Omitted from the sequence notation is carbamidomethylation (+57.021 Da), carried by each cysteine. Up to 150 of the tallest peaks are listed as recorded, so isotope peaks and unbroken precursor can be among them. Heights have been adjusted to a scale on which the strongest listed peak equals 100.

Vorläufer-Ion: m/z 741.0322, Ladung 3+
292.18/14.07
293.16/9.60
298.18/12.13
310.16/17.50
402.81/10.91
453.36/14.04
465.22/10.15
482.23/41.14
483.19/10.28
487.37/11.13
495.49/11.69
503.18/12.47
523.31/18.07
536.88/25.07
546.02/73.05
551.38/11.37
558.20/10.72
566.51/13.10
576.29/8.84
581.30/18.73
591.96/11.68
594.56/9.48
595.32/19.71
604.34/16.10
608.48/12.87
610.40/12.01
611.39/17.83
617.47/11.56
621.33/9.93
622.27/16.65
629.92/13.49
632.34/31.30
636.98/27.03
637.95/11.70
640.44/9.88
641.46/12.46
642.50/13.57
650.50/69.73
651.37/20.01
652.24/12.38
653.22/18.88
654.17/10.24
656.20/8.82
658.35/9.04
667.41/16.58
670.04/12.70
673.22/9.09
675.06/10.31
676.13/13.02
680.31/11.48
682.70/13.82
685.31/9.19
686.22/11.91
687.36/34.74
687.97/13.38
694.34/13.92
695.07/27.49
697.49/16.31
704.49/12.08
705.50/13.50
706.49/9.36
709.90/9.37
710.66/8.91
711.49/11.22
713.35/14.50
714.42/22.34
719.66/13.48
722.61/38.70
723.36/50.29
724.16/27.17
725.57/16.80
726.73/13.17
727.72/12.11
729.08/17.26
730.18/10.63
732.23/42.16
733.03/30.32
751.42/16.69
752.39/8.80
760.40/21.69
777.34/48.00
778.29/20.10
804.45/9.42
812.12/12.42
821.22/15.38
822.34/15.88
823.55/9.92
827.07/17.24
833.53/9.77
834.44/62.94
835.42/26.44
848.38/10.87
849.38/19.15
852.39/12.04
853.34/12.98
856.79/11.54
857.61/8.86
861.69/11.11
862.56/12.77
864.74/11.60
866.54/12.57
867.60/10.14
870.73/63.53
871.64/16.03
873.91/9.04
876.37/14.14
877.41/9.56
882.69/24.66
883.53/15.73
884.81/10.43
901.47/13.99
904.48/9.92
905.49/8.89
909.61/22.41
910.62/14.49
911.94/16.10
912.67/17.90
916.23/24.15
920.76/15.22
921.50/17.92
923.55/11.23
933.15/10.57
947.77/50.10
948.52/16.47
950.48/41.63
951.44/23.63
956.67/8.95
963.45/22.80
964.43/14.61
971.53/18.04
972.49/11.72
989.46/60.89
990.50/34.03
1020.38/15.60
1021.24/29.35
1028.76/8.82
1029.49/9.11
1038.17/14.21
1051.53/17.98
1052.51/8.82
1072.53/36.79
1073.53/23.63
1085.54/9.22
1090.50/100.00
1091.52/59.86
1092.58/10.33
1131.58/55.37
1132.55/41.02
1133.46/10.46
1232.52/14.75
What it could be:
1. SVATQTCQITPAEGPVVTAQY, 0.90
Mods: only the fixed ones
Formula: C95H153N25O34S
Intensity explained: 35%
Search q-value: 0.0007
Protein: Kininogen-1 (KNG1, P01042)
Location: 120-140
Protein's organism: Homo sapiens
Observed mass: 2220.075 Da
Fragment ions: 292.18 is y2-H2O, 310.16 is y2, 465.22 is y4-NH3, 482.23 is y4, 483.19 is y4 iso1, 546.02 is b10^2+, 581.30 is y5, 629.92 is b12^2+, 680.31 is y6, 694.34 is b13^2+, 722.61 is b14^2+, 760.40 is y7-NH3, 777.34 is y7, 778.29 is y7 iso1, 834.44 is y8, 835.42 is y8 iso1, 870.73 is b17^2+, 876.37 is b8, 877.41 is b8 iso1, 956.67 is b19^2+, 963.45 is y9, 964.43 is y9 iso1, 989.46 is b9, 990.50 is b9 iso1, 1072.53 is b10-H2O, 1073.53 is b10-H2O iso1, 1090.50 is b10, 1091.52 is b10 iso1, 1131.58 is y11, 1132.55 is y11 iso1, 1232.52 is y12

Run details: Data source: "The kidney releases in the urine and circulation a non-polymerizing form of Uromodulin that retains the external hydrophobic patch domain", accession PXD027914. Taxon: Homo sapiens. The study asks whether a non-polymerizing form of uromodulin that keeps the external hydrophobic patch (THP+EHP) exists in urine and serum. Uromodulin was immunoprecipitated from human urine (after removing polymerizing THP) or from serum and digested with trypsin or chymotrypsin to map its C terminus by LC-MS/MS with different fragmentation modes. Conditions of this sample: method: Orbitrap Fusion Lumos, chymotrypsin digest, CID. The proteins were cleaved with chymotrypsin. Precursor fragmentation: CID. Fragment m/z values are accurate only to about 0.5.